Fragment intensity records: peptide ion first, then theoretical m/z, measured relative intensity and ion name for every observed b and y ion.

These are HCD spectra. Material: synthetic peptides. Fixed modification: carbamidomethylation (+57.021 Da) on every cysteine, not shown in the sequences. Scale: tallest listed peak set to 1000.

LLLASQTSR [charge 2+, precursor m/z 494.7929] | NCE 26
- (175.1190 70) [y_1]
- (227.1754 530) [b_2]
- (262.1510 10) [y_2]
- (289.6483 10) [y_5²⁺]
- (340.2595 120) [b_3]
- (363.1987 10) [y_3]
- (381.7089 100) [y_7²⁺]
- (411.2966 10) [b_4]
- (438.2509 30) [y_8²⁺]
- (491.2572 40) [y_4]
- (578.2892 410) [y_5]
- (649.3264 590) [y_6]
- (762.4105 1000) [y_7]
- (875.4945 80) [y_8]

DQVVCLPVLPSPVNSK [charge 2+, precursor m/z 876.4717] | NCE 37
- (147.1128 30) [y_1]
- (244.0928 1000) [b_2]
- (343.1612 460) [b_3]
- (348.1878 150) [y_3]
- (442.2296 70) [b_4]
- (447.2562 30) [y_4]
- (544.3090 410) [y_5]
- (631.3409 70) [y_6]
- (728.3937 590) [y_7]
- (841.4778 170) [y_8]
- (1037.5990 270) [y_10]
- (1150.6830 40) [y_11]
- (1310.7137 30) [y_12]
- (1409.7821 20) [y_13]

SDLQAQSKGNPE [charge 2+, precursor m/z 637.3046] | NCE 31
- (148.0604 120) [y_1]
- (203.0663 90) [b_2]
- (245.1132 1000) [y_2]
- (316.1503 170) [b_3]
- (444.2089 70) [b_4]
- (479.7331 20) [y_9²⁺]
- (515.2460 130) [b_5]
- (536.2751 40) [y_10²⁺]
- (544.2725 80) [y_5]
- (631.3046 180) [y_6]
- (643.3046 30) [b_6]
- (759.3632 110) [y_7]
- (830.4003 340) [y_8]
- (915.4531 30) [b_9]
- (958.4589 60) [y_9]
- (1029.4960 270) [b_10]

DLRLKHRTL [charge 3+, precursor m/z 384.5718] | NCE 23
- (132.1019 68) [y_1]
- (229.1183 51) [b_2]
- (233.1496 34) [y_2]
- (263.6584 1000) [y_4²⁺]
- (313.7029 85) [b_5²⁺]
- (327.7059 51) [y_5²⁺]
- (382.2323 51) [b_6²⁺]
- (389.2507 254) [y_3]
- (460.2829 68) [b_7²⁺]
- (462.2985 356) [y_7²⁺]
- (498.3035 220) [b_4]
- (510.8067 119) [b_8²⁺]
- (518.8405 85) [y_8²⁺]
- (526.3096 983) [y_4]
- (626.3984 492) [b_5]
- (654.4045 68) [y_5]

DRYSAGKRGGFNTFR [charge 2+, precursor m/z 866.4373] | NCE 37
- (175.1190 781) [y_1]
- (272.1353 250) [b_2]
- (322.1874 172) [y_2]
- (423.2350 78) [y_3]
- (650.2892 62) [b_6]
- (655.3234 62) [b_12²⁺]
- (730.8733 391) [y_13²⁺]
- (741.3679 78) [y_6]
- (778.3842 156) [b_7]
- (779.3815 641) [b_14²⁺]
- (798.3893 375) [y_7]
- (808.9238 1000) [y_14²⁺]
- (934.4854 62) [b_8]

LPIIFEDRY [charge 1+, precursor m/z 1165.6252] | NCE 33
- (211.1441 270) [b_2]
- (324.2282 490) [b_3]
- (338.1823 1000) [y_2]
- (437.3122 230) [b_4]
- (453.2092 410) [y_3]
- (582.2518 60) [y_4]
- (584.3807 110) [b_5]
- (713.4232 110) [b_6]
- (729.3203 70) [y_5]
- (828.4502 80) [b_7]
- (842.4043 70) [y_6]
- (955.4883 90) [y_7]
- (984.5513 340) [b_8]
- (1052.5411 50) [y_8]

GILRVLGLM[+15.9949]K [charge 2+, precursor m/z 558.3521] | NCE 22
- (147.1128 910) [y_1]
- (171.1128 110) [b_2]
- (284.1969 160) [b_3]
- (294.1482 810) [y_2]
- (407.2323 160) [y_3]
- (411.7816 80) [b_8²⁺]
- (440.2980 140) [b_4]
- (464.2537 890) [y_4]
- (473.2993 210) [y_8²⁺]
- (485.2993 670) [b_9²⁺]
- (539.3664 180) [b_5]
- (577.3378 210) [y_5]
- (652.4504 960) [b_6]
- (676.4062 100) [y_6]
- (709.4719 180) [b_7]
- (822.5560 860) [b_8]
- (832.5073 120) [y_7]
- (969.5914 1000) [b_9]

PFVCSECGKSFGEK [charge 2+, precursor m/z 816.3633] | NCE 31
- (147.1128 80) [y_1]
- (245.1284 1000) [b_2]
- (276.1554 30) [y_2]
- (333.1768 160) [y_3]
- (344.1969 320) [b_3]
- (480.2453 100) [y_4]
- (504.2275 120) [b_4]
- (564.7531 30) [y_10²⁺]
- (567.2773 240) [y_5]
- (591.2595 40) [b_5]
- (644.7684 230) [y_11²⁺]
- (694.3027 370) [y_12²⁺]
- (720.3021 50) [b_6]
- (743.3105 40) [b_13²⁺]
- (752.3937 130) [y_7]
- (767.8369 240) [y_13²⁺]
- (880.3328 20) [b_7]
- (912.4244 190) [y_8]
- (937.3542 10) [b_8]
- (1041.4669 120) [y_9]
- (1065.4492 40) [b_9]
- (1128.4990 340) [y_10]
- (1152.4812 20) [b_10]
- (1288.5297 570) [y_11]
- (1299.5497 30) [b_11]
- (1356.5712 10) [b_12]
- (1387.5980 320) [y_12]
- (1485.6138 30) [b_13]
- (1534.6665 70) [y_13]